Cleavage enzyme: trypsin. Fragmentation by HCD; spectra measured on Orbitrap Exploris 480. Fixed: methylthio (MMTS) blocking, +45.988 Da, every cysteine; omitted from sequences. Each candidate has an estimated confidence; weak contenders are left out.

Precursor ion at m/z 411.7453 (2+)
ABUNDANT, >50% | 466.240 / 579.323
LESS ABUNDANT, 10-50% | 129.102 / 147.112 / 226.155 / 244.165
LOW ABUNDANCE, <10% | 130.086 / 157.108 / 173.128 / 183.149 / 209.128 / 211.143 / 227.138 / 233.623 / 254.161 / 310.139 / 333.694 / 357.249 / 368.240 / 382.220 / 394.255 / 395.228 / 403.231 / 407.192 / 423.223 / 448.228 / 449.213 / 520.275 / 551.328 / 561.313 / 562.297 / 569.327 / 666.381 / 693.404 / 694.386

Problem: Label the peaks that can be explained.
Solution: y1 (147.112) | y2 (244.165) | y3 (357.249) | y5 (569.327) | y6 (666.381) | y6++ (333.694) | b2 (254.161) | b4 (466.240) | b4++ (233.623) | b5 (579.323) | y1-H2O (129.102) | y1-NH3 (130.086) | y2-H2O (226.155) | y2-NH3 (227.138) | b4-H2O (448.228) | b4-NH3 (449.213) | b5-H2O (561.313) | b5-NH3 (562.297) | a5 (551.328) | parent-NH3++ (403.231) | internal LP-CO (183.149) | internal LP (211.143) | internal PPD (310.139) | internal PPDL (423.223) | internal PPDLP (520.275)

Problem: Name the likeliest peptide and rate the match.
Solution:
1. RPPDLPK (prob. 0.99)

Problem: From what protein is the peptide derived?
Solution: 3'-phosphate/5'-hydroxy nucleic acid ligase (AXG93_93s1330, A0A176WT43), residues 298 to 304.

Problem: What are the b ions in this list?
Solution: b2, b4 and b5.

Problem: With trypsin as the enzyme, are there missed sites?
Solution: The peptide contains none.

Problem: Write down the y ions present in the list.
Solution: y1, y2, y3, y5 and y6.